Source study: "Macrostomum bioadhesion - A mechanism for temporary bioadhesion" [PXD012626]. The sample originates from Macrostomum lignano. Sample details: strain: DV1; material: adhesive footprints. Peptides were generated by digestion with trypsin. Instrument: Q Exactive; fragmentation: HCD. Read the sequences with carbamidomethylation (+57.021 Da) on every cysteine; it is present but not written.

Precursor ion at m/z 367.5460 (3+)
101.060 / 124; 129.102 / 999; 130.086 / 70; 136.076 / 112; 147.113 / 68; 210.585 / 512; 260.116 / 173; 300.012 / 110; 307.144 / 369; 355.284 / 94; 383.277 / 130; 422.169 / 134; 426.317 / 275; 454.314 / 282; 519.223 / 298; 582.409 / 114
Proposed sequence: RILAKPDCK
ID confidence: almost certain
Runners-up: none
Mods: only the fixed ones
Chemical formula: C47H85N15O13S
Mass error: -0.9 ppm
Explained intensity: 78%
Bonds covered: 6 of 8
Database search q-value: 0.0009
Precursor neutral mass: 1099.616 Da
Annotated peaks: {"y1-18": 129.102, "y1-17": 130.086, "y1": 147.113, "y4^2+": 260.116, "y2": 307.144, "a3": 355.284, "b3": 383.277, "y3": 422.169, "a4": 426.317, "b4": 454.314, "y4": 519.223, "b5": 582.409}